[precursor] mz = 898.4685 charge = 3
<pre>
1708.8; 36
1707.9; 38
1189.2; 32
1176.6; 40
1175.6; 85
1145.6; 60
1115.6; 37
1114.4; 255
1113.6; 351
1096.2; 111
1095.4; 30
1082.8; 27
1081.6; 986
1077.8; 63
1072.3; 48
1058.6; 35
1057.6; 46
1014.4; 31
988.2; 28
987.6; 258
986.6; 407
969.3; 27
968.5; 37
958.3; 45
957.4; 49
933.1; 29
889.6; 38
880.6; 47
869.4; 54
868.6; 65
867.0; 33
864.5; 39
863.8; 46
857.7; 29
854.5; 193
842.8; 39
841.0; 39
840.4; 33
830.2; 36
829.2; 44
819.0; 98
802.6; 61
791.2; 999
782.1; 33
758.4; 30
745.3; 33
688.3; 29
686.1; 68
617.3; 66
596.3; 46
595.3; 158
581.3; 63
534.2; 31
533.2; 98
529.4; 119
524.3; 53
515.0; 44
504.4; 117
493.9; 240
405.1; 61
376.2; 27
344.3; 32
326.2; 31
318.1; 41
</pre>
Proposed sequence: [+42.0106]-M[+15.9949]QSQPQAQGVPIQGGAAPSGGAIQK[+229.1629]
Confidence: 0.99
Modifications: acetylation on the N-terminus, oxidation on M1 and a TMT 6/10/11-plex tag on K25 | Calculated mass: 2692.3806 Da | Matched intensity: 58% | Backbone bonds with an ion: 15 of 24 | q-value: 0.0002 | Protein match: Uncharacterized protein (PAPYR_11832, A0ABQ8UA02) | Position in protein: 1-25 | Protein's organism: Paratrimastix pyriformis | Neutral mass: 2692.384 Da
Peak assignments:
mz,ion
318.1,b2
376.2,y1
405.1,b3
493.9,y8++
504.4,y2
529.4,y9++
533.2,b4
534.2,b4 isotope
686.1,y13++
758.4,b6
782.1,y15-H2O++
791.2,y15++
802.6,y6
819.0,b16++
854.5,b17++
889.6,y7
933.1,y18++
957.4,b8
986.6,y8
987.6,y8 isotope
1014.4,b9
1057.6,y9
1058.6,y9 isotope
1113.6,b10
1114.4,b10 isotope
1707.9,b17
1708.8,b17 isotope

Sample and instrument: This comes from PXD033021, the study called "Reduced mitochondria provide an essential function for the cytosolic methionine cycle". The analysed material came from Paratrimastix pyriformis. The sample: material: cells; tmt channels: differential centrifugation subcellular fractions (LOPIT). Digestion enzyme: trypsin. Spectra from Orbitrap Fusion, fragmentation method CID. MS2 resolution: low (0.5 m/z tolerance).